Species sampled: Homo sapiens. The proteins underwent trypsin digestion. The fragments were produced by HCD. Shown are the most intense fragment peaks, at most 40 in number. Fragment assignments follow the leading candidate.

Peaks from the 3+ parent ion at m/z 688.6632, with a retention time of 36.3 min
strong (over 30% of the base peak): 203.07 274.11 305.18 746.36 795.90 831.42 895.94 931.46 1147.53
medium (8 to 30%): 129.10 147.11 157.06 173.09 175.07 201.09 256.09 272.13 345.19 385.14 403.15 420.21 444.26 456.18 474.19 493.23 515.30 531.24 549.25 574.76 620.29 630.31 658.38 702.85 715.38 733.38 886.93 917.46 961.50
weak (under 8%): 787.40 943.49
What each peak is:
ion	m/z
y1-H2O	129.10
y1	147.11
internal AE-CO	173.09
a2	175.07
internal AE	201.09
b2	203.07
b3-H2O	256.09
internal AEA	272.13
b3	274.11
y3	305.18
internal STR	345.19
b4-H2O	385.14
b4	403.15
y4	420.21
internal VSTR	444.26
b5-H2O	456.18
b5	474.19
y5-H2O	531.24
y5	549.25
y6	620.29
y12²⁺	702.85
y7	733.38
y13²⁺	746.36
y14-NH3²⁺	787.40
y14²⁺	795.90
y15²⁺	831.42
y16-H2O²⁺	886.93
y16²⁺	895.94
y17²⁺	931.46
y9-H2O	943.49
y9	961.50
Call: SDAEAVSTRWEVIAEDGTK
Est. probability: 0.90
PTMs: none
Elemental formula: C87H138N24O34
Calculated monoisotopic mass: 2062.9807 Da
Precursor error: -6.3 ppm
Explained intensity: 84%
Cleavages seen: 13 of 18
Organism: Homo sapiens
Precursor neutral mass: 2062.968 Da